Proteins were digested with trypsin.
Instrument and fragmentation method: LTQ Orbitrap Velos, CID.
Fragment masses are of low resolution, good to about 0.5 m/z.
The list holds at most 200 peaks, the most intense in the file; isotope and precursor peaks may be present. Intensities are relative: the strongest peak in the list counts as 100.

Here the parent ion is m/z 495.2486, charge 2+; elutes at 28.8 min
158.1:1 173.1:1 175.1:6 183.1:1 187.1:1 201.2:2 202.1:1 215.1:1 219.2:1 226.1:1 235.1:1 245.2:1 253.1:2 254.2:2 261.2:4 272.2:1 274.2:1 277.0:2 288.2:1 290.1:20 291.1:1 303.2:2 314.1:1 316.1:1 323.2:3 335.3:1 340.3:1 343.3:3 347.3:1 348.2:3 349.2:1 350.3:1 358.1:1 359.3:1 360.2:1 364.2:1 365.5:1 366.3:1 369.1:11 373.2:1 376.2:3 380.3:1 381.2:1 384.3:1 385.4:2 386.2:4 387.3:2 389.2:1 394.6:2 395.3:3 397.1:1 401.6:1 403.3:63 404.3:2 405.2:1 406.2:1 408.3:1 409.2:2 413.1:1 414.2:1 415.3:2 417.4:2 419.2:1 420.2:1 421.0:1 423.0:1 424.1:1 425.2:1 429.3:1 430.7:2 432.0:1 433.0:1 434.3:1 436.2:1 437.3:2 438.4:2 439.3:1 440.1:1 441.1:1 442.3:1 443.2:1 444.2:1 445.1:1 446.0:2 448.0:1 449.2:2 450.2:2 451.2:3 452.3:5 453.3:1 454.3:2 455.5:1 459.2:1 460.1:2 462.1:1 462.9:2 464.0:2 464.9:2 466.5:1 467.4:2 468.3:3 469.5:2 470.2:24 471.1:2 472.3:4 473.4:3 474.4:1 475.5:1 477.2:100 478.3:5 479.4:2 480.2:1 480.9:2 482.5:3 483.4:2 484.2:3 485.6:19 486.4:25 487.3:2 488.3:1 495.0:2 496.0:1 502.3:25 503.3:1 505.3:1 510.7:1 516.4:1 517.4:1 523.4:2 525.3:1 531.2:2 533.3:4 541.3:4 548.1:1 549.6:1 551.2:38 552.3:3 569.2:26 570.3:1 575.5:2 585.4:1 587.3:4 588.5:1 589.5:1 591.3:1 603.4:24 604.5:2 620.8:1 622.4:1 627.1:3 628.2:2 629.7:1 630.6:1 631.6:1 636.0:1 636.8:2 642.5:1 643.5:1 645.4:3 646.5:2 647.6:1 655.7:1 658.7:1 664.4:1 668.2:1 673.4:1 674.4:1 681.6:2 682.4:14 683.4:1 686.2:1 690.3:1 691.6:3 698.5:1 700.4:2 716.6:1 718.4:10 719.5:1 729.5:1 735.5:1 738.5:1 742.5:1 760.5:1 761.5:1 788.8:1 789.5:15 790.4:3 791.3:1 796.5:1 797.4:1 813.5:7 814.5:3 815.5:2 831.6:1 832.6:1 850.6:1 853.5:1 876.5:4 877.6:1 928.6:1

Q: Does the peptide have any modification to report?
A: The answer is no.

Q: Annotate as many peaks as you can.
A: 175.1: y1; 290.1: y2; 403.3: y3; 502.3: y4; 603.4: y5; 718.4: y6; 789.5: y7; 395.3: y7²⁺; 201.2: b2; 587.3: b6; 369.1: b4-H2O; 470.2: b5-H2O; 569.2: b6-H2O; 682.4: b7-H2O; 486.4: p-H2O²⁺; 404.3: y3 iso1; 471.1: b5-H2O iso1; 503.3: y4 iso1; 570.3: b6-H2O iso1; 588.5: b6 iso1; 604.5: y5 iso1; 683.4: b7-H2O iso1; 719.5: y6 iso1; 790.4: y7 iso1

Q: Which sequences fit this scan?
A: EAADTVLDR
ID confidence: firm

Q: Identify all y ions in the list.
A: y1, y2, y3, y4, y5, y6 and y7.

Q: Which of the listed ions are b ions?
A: b2 and b6.